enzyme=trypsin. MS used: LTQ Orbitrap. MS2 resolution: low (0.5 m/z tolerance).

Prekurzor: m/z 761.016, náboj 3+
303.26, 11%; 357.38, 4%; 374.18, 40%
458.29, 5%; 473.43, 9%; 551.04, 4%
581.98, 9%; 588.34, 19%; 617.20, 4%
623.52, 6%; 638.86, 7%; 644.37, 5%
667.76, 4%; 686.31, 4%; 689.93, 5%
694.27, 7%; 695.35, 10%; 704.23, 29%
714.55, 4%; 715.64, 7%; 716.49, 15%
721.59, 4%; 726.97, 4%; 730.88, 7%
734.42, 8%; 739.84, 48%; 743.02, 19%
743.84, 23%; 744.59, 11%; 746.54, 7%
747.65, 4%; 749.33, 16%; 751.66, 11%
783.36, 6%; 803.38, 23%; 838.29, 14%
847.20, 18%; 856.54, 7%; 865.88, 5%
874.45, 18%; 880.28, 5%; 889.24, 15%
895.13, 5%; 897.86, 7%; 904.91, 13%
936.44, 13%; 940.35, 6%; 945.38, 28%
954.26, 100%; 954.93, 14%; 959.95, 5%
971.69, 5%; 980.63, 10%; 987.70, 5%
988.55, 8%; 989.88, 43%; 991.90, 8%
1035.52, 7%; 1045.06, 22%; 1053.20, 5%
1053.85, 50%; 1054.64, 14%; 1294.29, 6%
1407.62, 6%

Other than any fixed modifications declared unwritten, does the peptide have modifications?
No.

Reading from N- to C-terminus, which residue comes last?
Arginine [R].

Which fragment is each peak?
[(303.26, "y2 +QR"), (374.18, "y3 +A"), (473.43, "y4 +V"), (588.34, "y5 +D"), (716.49, "y6 +Q"), (803.38, "y7 +S"), (874.45, "y8 +A"), (458.29, "b4"), (1407.62, "b13"), (704.23, "b13(2+)"), (739.84, "b14(2+) +A"), (783.36, "b15(2+) +S"), (904.91, "b17(2+) +QD"), (954.26, "b18(2+) +V"), (989.88, "b19(2+) +A"), (1053.85, "b20(2+) +Q"), (638.86, "b12-H2O(2+)"), (695.35, "b13-H2O(2+)"), (730.88, "b14-H2O(2+)"), (945.38, "b18-H2O(2+)"), (1045.06, "b20-H2O(2+)")]

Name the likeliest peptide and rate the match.
1. ADRDESSPYAAMLASQDVAQR - secure

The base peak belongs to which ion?
The m/z 954.26 peak is b18(2+), meaning the first 18 residues (ADRDESSPYAAMLASQDV), charge 2+.

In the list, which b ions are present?
b4, b13, b14, b15, b17, b18, b19 and b20.

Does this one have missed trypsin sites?
No cut occurred after R3, so the count is 1.